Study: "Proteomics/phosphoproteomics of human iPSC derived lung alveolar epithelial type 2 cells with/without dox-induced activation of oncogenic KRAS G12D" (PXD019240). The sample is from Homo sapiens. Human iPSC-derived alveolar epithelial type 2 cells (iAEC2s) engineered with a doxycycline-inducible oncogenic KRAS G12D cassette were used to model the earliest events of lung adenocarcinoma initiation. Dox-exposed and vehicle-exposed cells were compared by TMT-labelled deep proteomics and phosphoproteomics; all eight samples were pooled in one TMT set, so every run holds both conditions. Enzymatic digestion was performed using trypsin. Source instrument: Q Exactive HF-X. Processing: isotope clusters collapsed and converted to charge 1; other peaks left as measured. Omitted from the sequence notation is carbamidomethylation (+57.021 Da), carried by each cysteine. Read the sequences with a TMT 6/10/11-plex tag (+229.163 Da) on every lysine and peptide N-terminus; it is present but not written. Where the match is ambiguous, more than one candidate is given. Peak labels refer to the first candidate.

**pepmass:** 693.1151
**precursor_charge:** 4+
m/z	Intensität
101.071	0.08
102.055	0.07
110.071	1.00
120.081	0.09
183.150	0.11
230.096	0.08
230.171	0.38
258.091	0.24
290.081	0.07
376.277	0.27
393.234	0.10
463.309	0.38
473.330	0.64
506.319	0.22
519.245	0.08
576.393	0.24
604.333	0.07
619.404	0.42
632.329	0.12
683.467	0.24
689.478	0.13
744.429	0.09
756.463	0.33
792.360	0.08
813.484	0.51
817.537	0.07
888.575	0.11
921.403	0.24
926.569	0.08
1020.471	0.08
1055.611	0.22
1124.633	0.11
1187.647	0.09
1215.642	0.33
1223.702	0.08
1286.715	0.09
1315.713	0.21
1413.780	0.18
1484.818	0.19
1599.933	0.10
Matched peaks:
ion	m/z
y1 +K	376.277
y2 +P	473.330
y4 +PL	683.467
b2 +EC	519.245
b3 +I	632.329
b4 +C	792.360
b5 +E	921.403
b6 +V	1020.471
a3	604.333
imm(Q)	101.071
imm(E)	102.055
cleaved tag	230.171
Peptide call: ECICEVEGQVPCPSLVPLPK, highly likely
PTMs: only the fixed ones
Precursor error: -0.1 ppm
Species: Homo sapiens
Observed mass: 2768.431 Da